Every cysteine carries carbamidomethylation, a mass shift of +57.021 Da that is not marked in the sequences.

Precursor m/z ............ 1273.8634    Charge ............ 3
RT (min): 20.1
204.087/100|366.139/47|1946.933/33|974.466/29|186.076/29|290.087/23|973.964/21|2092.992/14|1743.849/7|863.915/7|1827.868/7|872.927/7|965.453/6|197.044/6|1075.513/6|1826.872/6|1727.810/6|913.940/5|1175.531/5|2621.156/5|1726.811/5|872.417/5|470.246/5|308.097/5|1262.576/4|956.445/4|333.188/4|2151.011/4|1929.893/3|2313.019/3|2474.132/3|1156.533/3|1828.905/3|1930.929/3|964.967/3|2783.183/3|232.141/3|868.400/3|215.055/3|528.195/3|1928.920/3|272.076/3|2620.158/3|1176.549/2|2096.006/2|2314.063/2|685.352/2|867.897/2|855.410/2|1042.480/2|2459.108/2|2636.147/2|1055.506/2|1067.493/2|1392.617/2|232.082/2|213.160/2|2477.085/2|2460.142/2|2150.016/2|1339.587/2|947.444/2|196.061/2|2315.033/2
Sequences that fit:
1) VLTNQESPYQN(HexNAc4Hex5Fuc1NeuGc1)HTGR	0.90
Formula: C152H243N29O84
Intensity explained: 72%
Ions assigned:
204.087/100 [HexNAc oxonium]|366.139/47 [HexHexNAc oxonium]|1946.933/33 [Y1]|974.466/29 [Y1++ 13C]|186.076/29 [HexNAc-H2O oxonium]|290.087/23 [NeuGc-H2O oxonium]|973.964/21 [Y1++]|2092.992/14 [Y1+Fuc]|1743.849/7 [Y0]|863.915/7 [?]|1827.868/7 [?]|872.927/7 [?]|965.453/6 [?]|197.044/6 [?]|1075.513/6 [Y2++]|1826.872/6 [?]|1727.810/6 [?]|913.940/5 [?]|1175.531/5 [?]|2621.156/5 [?]|1726.811/5 [?]|872.417/5 [Y0++]|470.246/5 [y4]|308.097/5 [NeuGc oxonium]|1262.576/4 [?]|956.445/4 [?]|333.188/4 [y3]|2151.011/4 [Y2 13C]|1929.893/3 [?]|2313.019/3 [?]|2474.132/3 [?]|1156.533/3 [Y3++]|1828.905/3 [?]|1930.929/3 [?]|964.967/3 [?]|2783.183/3 [?]|232.141/3 [y2]|868.400/3 [?]|215.055/3 [?]|528.195/3 [Hex2HexNAc oxonium]|1928.920/3 [?]|272.076/3 [?]|2620.158/3 [?]|1176.549/2 [?]|2096.006/2 [?]|2314.063/2 [?]|685.352/2 [b6]|867.897/2 [?]|855.410/2 [?]|1042.480/2 [y9-NH3]|2459.108/2 [?]|2636.147/2 [Y5]|1055.506/2 [?]|1067.493/2 [?]|1392.617/2 [?]|232.082/2 [?]|213.160/2 [b2]|2477.085/2 [?]|2460.142/2 [?]|2150.016/2 [Y2]|1339.587/2 [?]|947.444/2 [?]|196.061/2 [?]|2315.033/2 [?]

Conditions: Digestion protease: trypsin. Note that the data were acquired on Q Exactive with HCD fragmentation.